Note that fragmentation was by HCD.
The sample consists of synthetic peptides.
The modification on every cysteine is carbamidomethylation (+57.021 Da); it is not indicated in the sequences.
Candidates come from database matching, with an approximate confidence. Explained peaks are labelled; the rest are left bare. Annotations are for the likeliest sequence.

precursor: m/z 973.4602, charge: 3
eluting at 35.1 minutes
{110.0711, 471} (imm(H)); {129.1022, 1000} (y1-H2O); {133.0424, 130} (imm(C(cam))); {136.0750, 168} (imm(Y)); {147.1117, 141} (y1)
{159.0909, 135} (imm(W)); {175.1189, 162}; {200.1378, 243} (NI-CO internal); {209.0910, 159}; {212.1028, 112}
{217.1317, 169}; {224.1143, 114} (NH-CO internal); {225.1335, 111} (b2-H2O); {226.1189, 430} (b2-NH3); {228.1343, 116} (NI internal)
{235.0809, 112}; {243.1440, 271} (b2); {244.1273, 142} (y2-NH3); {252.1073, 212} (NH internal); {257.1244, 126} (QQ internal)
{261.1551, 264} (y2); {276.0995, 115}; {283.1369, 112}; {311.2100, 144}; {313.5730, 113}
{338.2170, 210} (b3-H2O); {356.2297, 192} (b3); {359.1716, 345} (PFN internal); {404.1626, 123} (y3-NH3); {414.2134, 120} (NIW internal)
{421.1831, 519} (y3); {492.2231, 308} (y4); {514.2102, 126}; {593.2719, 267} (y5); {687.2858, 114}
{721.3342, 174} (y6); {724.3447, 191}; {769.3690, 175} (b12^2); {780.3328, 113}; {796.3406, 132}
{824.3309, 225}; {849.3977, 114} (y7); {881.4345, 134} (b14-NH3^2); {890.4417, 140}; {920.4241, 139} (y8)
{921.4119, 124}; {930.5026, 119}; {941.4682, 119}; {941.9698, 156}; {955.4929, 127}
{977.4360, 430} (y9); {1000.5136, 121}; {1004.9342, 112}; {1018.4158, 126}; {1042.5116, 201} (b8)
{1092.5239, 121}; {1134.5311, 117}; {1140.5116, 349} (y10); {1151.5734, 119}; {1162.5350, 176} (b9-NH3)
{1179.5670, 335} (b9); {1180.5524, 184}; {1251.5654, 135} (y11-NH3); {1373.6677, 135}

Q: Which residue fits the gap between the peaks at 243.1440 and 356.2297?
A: Taking the difference yields 113.0857, in agreement with leucine or isoleucine (L/I), residue mass 113.0841.

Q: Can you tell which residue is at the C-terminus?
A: K = lysine.

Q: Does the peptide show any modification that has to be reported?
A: The answer is no.

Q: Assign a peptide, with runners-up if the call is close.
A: KNIWEQENHPFNLQYGAQQTACNK
Confidence: 99%

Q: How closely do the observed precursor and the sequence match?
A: theoretical_mz=973.4595; error=+0.8 ppm.

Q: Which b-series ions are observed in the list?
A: b2, b3, b8, b9 and b12.